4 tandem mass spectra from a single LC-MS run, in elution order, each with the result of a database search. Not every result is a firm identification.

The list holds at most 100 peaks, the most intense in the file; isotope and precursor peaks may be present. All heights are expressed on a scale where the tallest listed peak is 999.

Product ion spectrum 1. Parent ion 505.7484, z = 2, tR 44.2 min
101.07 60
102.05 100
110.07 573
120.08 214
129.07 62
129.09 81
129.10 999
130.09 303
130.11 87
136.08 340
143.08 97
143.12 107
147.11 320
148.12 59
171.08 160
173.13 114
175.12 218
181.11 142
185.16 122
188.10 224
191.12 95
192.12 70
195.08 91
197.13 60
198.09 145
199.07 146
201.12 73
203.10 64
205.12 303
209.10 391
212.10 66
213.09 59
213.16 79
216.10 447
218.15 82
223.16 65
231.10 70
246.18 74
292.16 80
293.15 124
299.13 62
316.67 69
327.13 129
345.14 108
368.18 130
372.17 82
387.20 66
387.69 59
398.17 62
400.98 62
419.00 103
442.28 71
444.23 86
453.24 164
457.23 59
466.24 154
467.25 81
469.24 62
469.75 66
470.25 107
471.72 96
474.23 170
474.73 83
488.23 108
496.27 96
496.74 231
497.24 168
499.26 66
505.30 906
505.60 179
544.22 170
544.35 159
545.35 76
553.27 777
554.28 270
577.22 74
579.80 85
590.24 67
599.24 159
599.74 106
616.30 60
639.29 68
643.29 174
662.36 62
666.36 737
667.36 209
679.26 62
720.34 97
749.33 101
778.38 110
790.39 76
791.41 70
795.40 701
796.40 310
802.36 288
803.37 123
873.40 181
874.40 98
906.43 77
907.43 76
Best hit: NTEISYQR (0.85)
Precursor error: -0.6 ppm
Observed mass: 1009.482 Da
Order not fixed by the main ion series: N1-T2, Y6-Q7
Peaks accounted for:
mz,ion
101.07,immonium Q
102.05,immonium E
136.08,immonium Y
175.12,y1
188.10,a2
198.09,b2-H2O
199.07,b2-NH3
216.10,b2
327.13,b3-H2O
345.14,b3
466.24,y3
467.25,y3 isotope
496.74,precursor-H2O²⁺
553.27,y4
554.28,y4 isotope
666.36,y5
667.36,y5 isotope
795.40,y6
796.40,y6 isotope

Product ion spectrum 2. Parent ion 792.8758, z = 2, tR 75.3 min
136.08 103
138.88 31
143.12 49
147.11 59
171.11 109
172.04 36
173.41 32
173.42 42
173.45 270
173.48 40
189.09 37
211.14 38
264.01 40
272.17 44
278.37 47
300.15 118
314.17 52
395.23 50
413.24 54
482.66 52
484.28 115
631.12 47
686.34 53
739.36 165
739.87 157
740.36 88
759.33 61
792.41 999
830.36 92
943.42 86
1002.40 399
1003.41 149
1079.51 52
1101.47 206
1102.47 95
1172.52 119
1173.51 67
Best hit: unidentified
Observed mass: 1583.737 Da

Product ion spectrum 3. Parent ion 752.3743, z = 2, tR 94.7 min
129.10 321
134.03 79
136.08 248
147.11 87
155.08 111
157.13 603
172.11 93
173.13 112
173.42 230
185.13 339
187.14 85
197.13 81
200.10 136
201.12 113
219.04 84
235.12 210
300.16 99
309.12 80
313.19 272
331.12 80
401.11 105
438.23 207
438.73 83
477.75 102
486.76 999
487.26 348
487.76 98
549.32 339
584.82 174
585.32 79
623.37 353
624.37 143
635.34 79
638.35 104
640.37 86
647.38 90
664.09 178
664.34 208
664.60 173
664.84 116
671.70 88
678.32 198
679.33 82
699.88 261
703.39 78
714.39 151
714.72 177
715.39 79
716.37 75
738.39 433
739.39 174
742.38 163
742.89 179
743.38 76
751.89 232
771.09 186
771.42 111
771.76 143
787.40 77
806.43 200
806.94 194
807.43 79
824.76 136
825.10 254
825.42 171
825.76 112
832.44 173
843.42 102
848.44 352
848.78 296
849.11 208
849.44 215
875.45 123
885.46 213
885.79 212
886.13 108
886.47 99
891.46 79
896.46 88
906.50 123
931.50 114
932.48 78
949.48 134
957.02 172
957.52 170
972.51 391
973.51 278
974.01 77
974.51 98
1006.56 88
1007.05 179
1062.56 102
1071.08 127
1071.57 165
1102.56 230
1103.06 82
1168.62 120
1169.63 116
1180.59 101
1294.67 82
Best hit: unassigned
Observed mass: 1502.734 Da

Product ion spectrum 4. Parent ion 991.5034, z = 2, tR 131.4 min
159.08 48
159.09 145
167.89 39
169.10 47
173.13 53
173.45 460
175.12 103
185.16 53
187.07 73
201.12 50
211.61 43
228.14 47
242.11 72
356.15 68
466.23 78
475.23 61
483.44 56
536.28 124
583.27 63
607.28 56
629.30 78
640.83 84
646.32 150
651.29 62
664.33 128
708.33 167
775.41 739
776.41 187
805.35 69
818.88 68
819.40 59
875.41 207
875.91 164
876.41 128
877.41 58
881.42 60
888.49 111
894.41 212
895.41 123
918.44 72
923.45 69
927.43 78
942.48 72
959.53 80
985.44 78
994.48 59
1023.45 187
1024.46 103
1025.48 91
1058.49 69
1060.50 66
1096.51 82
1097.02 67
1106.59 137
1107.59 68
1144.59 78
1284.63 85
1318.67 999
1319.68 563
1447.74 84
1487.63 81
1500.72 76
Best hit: LTGTYQPDFAIPFQIDR (0.90)
Precursor error: -1.1 ppm
Source protein: TFIIB-type zinc ribbon-containing protein (CLOSTASPAR_06388, C0DAT3)
Observed mass: 1980.992 Da
Order not fixed by the main ion series: L1-Q6, P7-F9, P12-D16
Peaks accounted for:
mz,ion
175.12,y1
646.32,b6-H2O
664.33,b6
775.41,y6
776.41,y6 isotope
888.49,y7
959.53,y8
1318.67,y11
1319.68,y11 isotope

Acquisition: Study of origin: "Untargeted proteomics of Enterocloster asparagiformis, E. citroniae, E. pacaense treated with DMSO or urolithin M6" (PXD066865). Sample conditions: material: cell lysate; treatment: vehicle (DMSO); time: 4 h. Protein digestion was performed with trypsin. Run on Orbitrap Fusion.